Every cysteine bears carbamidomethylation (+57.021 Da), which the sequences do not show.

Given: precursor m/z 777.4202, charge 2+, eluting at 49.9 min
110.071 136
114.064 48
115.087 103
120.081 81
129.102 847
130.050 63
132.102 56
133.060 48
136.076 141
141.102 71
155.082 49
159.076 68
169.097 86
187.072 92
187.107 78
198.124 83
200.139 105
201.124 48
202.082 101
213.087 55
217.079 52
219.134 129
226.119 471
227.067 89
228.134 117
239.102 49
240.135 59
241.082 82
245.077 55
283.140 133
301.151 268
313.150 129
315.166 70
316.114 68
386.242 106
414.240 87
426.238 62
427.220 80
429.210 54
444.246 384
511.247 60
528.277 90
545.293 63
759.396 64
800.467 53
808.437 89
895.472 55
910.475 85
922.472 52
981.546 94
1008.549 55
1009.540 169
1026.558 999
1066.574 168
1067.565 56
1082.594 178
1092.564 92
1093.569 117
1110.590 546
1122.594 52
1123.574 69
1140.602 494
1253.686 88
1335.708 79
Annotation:
y9 1026.56
b10 1110.59
y10 1140.60
internal-PQ 226.12
y4 444.25
b3 301.15
a10 1082.59
b9 1009.54
b3-H2O 283.14
y2 219.13
internal-PQS 313.15
internal-NL 228.13
b10-NH3 1093.57
a4 386.24
internal-NL-CO 200.14
internal-SN 202.08
a9 981.55
b5 528.28
y11 1253.69
b4 414.24
b2-H2O 169.10
b8 910.48
internal-PQ-CO 198.12
y4-NH3 427.22
b12 1335.71
b2 187.11
internal-SNL 315.17
y10-NH3 1123.57
y5 545.29
y4-H2O 426.24
b5-NH3 511.25
y1 132.10
y9-H2O 1008.55
internal-SNLN 429.21
y7 800.47
y10-H2O 1122.59
y2-H2O 201.12
Assignment: VSNLNPERVTPQSL
Confidence in the match: 99%
Precursor error: +3.2 ppm | Cleavages seen: 10 of 13 | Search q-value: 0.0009 | Protein: Polypyrimidine tract-binding protein 1 (PTBP1, P26599) | Precursor neutral mass: 1552.826 Da

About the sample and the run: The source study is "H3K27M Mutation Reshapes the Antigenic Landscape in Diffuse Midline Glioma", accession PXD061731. The specimen is from Homo sapiens. Cell pellets lysed in CHAPS buffer; HLA-I complexes immunoprecipitated with W6/32 on magnetic protein A beads; acid elution, C18 cleanup, stepwise acetonitrile fractions pooled into three pools; nanoLC C18 90-min gradient, Orbitrap Exploris 480 DDA, HCD. Conditions of this sample: strain: BT245; material: cells; genotype: H3K27M knockout (mutant H3F3A allele disrupted); health: diffuse midline glioma, H3K27-altered; treatment: untreated; medium: tumour stem medium; extract: HLA class I immunoprecipitation (W6/32). The peptides were analyzed without enzymatic digestion. The instrument was Orbitrap Exploris 480, and the fragmentation method was HCD.